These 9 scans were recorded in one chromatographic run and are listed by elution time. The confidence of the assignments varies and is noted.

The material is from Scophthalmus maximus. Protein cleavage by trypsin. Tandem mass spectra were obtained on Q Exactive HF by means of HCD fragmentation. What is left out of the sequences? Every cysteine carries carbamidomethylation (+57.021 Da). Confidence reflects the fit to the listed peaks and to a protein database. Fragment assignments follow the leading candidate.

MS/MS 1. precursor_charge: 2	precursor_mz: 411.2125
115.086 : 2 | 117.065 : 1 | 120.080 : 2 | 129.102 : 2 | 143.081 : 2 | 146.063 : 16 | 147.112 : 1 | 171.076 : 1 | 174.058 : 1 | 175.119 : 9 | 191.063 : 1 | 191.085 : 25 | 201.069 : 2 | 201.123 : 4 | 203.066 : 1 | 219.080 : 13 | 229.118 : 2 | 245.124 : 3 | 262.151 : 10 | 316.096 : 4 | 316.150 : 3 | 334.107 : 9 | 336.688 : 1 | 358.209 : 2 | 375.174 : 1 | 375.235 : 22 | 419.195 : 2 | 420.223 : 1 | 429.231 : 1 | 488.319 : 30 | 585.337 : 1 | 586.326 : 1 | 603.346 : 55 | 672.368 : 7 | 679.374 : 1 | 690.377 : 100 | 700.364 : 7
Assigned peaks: 175.12 (y1), 191.09 (a2), 201.07 (b2-H2O), 201.12 (internal-IS), 203.07 (internal-SD), 219.08 (b2), 229.12 (internal-DI), 245.12 (y2-NH3), 262.15 (y2), 316.10 (b3-H2O), 316.15 (internal-SDI), 334.11 (b3), 336.69 (y6-H2O++), 358.21 (y3-NH3), 375.24 (y3), 429.23 (internal-SDII), 488.32 (y4), 585.34 (y5-H2O), 603.35 (y5), 672.37 (y6-H2O), 690.38 (y6)
Suggested sequence: MSDIISR, probability 98%
Formula: C33H60N10O12S
Error: -1.0 ppm
Matched intensity: 88%
Neutral mass: 820.410 Da

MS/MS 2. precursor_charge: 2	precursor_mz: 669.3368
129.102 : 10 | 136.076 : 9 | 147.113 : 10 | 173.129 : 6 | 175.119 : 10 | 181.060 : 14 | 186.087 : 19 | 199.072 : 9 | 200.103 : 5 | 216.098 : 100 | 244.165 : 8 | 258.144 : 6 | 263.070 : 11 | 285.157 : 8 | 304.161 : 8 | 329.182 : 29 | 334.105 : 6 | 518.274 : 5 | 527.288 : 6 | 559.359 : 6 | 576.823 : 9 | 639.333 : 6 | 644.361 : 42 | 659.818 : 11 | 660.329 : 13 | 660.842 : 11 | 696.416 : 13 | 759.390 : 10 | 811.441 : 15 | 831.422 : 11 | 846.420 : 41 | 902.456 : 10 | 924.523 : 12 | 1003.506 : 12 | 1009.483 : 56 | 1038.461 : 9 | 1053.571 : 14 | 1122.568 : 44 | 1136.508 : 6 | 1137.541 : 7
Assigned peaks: no assignments
Suggested sequence: no peptide assigned
Neutral mass: 1336.659 Da
Several fragments fit a peptide of similar m/z: ANVELDHATLVR/2 at m/z 669.36, with 175.12 (y1), 186.09 (b2), 285.16 (b3), 559.36 (y5), 696.42 (y6), 811.44 (y7), 924.52 (y8), 1053.57 (y9)

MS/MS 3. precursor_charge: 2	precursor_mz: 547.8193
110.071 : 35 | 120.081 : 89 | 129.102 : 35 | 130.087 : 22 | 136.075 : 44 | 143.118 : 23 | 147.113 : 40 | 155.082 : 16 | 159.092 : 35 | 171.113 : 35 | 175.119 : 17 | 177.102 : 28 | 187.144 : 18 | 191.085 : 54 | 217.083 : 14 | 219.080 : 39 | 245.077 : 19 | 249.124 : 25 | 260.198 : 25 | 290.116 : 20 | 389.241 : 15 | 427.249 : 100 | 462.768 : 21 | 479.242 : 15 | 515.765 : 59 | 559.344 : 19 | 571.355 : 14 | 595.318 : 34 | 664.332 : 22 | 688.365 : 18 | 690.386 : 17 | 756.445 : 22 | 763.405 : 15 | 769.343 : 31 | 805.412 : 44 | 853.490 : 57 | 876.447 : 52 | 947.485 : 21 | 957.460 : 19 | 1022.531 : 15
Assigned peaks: 143.12 (a2), 171.11 (b2), 175.12 (y1), 427.25 (y8++), 462.77 (y9++), 571.36 (y5), 756.45 (y7), 853.49 (y8)
Suggested sequence: GLAPGQSPVLR, probability 90%
Formula: C48H83N15O14
Error: -0.3 ppm
Matched intensity: 23%
Neutral mass: 1093.624 Da
Probably mixed in: M[Oxidation]AADMAVELK/2 at m/z 547.76, with 147.11 (y1), 219.08 (b2), 260.20 (y2), 290.12 (b3), 389.24 (y3), 559.34 (y5), 690.39 (y6), 805.41 (y7), 876.45 (y8), 947.49 (y9)

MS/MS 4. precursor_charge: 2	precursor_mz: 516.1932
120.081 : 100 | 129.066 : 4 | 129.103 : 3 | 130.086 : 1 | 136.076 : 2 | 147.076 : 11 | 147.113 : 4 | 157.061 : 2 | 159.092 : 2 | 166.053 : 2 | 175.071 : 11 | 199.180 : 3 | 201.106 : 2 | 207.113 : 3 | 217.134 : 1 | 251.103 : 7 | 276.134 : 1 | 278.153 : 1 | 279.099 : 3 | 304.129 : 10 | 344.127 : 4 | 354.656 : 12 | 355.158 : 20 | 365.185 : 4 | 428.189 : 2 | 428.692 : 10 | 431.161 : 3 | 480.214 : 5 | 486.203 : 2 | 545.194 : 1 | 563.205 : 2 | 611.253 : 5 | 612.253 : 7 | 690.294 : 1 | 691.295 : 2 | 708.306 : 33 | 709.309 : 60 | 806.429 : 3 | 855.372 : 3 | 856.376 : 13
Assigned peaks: no assignments
Suggested sequence: unassigned
Neutral mass: 1030.372 Da

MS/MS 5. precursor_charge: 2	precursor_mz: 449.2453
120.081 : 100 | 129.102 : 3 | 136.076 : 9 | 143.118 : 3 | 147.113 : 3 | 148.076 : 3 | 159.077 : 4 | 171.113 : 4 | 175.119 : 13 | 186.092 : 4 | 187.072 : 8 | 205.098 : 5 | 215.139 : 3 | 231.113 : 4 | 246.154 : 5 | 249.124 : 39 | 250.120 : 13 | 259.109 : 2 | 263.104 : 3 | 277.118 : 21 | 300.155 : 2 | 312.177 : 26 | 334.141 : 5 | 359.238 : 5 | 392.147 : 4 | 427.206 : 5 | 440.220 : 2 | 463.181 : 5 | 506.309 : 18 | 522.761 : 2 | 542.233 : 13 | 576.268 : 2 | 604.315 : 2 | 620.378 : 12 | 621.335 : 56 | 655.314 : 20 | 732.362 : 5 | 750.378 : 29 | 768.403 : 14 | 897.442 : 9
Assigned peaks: 120.08 (F immonium), 136.08 (Y immonium), 175.12 (y1), 246.15 (y2), 263.10 (internal-DF), 359.24 (y3), 506.31 (y4), 604.32 (y5-NH3), 621.34 (y5)
Suggested sequence: YLDFLAR, probability 90%
Formula: C43H64N10O11
Error: +0.5 ppm
Matched intensity: 44%
Neutral mass: 896.476 Da

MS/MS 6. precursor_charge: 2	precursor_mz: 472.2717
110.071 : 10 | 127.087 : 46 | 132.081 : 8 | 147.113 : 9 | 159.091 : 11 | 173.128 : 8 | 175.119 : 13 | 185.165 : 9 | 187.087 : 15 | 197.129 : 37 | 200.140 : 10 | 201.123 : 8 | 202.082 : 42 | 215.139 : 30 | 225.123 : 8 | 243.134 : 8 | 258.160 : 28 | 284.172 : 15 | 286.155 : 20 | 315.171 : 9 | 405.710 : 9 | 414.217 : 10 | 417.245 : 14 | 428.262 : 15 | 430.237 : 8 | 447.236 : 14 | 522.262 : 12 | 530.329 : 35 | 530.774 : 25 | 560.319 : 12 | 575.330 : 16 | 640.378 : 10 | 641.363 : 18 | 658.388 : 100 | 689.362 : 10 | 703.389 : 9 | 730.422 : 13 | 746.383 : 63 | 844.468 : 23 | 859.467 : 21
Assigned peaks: 159.09 (W immonium), 175.12 (y1), 258.16 (a2), 286.16 (b2), 414.22 (b3), 417.25 (y3), 530.33 (y4), 640.38 (b5), 641.36 (y5-NH3), 658.39 (y5), 844.47 (y6)
Suggested sequence: VWQILER, probability 95%
Formula: C44H70N12O11
Error: +0.2 ppm
Matched intensity: 36%
Neutral mass: 942.529 Da
Probably mixed in: ELISNLGEIYHK/3 at m/z 472.59, with 147.11 (y1), 243.13 (b2), 284.17 (y2), 447.24 (y3), 560.32 (y4), 689.36 (y5), 746.38 (y6), 859.47 (y7)

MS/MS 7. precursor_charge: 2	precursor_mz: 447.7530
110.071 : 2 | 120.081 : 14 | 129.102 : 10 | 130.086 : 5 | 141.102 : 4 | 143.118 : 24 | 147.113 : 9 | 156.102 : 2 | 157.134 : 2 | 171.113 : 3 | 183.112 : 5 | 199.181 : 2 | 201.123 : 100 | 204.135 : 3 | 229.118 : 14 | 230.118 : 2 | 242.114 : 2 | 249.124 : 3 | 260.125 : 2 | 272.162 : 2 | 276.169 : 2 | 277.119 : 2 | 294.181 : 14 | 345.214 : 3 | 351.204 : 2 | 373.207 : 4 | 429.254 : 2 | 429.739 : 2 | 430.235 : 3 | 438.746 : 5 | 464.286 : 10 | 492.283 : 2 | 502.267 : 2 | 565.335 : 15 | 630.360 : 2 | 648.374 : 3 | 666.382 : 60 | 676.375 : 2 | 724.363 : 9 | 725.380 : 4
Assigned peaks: 120.08 (F immonium), 129.10 (y1-H2O), 130.09 (y1-NH3), 143.12 (internal-GL-CO), 147.11 (y1), 171.11 (internal-GL), 201.12 (a2), 229.12 (b2), 242.11 (internal-TTG-H2O), 260.13 (internal-TTG), 272.16 (internal-TGL), 276.17 (y2-H2O), 294.18 (y2), 373.21 (internal-LTTG), 438.75 (parent-H2O++), 464.29 (y4), 565.34 (y5), 648.37 (y6-H2O), 666.38 (y6)
Suggested sequence: DLTTGLFK, probability 90%
Formula: C41H67N9O13
Error: +6.3 ppm
Matched intensity: 84%
Neutral mass: 893.491 Da

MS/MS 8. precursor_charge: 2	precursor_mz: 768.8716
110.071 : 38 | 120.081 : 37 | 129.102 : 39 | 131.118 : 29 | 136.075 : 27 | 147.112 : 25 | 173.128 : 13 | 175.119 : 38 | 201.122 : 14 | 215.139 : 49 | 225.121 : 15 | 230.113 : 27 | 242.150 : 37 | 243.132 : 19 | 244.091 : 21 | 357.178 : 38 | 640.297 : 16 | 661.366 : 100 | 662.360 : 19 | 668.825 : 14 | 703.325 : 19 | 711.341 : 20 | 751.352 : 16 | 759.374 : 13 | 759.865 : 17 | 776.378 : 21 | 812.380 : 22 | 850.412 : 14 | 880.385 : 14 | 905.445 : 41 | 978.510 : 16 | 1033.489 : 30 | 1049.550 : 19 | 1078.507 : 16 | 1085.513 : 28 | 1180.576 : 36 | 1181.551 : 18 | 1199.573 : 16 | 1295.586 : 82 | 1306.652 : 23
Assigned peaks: 120.08 (F immonium), 175.12 (y1), 215.14 (internal-EL-CO), 225.12 (b2-NH3), 242.15 (b2), 243.13 (internal-EL), 244.09 (internal-QD), 357.18 (b3), 661.37 (y5), 703.33 (y11-H2O++), 759.37 (y6-NH3), 759.87 (parent-H2O++), 905.45 (y7), 1033.49 (y8), 1180.58 (y9), 1295.59 (y10)
Suggested sequence: IQDFQEDPELFR, probability 98%
Formula: C69H101N17O23
Error: +2.0 ppm
Matched intensity: 54%
Neutral mass: 1535.729 Da

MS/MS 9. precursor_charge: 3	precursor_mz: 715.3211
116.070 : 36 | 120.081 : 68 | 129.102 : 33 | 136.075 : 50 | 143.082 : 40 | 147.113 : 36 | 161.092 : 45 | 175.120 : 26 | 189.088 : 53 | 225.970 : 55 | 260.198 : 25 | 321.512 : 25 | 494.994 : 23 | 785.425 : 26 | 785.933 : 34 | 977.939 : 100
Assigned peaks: no assignments
Suggested sequence: none found
Neutral mass: 2142.941 Da